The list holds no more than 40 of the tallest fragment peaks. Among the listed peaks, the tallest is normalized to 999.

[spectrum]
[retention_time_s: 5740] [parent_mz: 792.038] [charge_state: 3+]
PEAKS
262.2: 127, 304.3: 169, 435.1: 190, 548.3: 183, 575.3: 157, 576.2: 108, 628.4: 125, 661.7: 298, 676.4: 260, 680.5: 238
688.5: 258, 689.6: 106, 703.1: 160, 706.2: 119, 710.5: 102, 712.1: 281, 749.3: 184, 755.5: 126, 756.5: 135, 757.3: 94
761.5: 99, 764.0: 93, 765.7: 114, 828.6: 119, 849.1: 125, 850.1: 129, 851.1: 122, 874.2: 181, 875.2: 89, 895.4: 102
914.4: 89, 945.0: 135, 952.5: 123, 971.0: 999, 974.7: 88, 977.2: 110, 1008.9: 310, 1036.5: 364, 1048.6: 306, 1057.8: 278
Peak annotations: 262.2 (b2), 304.3 (y2), 435.1 (y3), 548.3 (y4), 676.4 (y5), 712.1 (b12++), 850.1 (b14++), 952.5 (y7), 974.7 (y16-H2O++)
Putative peptide: [+57.0215]-GFFDPNTEENLTYLQLMER
Confidence: 15%
Could also be: GFFDPNTE[+57.0215]ENLTYLQLMER, probability 5%; GFFDPNTEE[+57.0215]NLTYLQLMER, probability 5%; something else, probability 75%
Positional isomers that this scan does not fully resolve.

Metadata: The sample is from Homo sapiens. Experimental condition: strain: 38HK (HPV38 E6/E7-transformed keratinocytes); material: nuclear protein extract; extract: tandem affinity purification (IgG then calmodulin). Proteolysis: trypsin. The fragmentation method was CID, and the measurements were made on LTQ Orbitrap Elite. The fragment scans are low resolution (about ±0.5 m/z).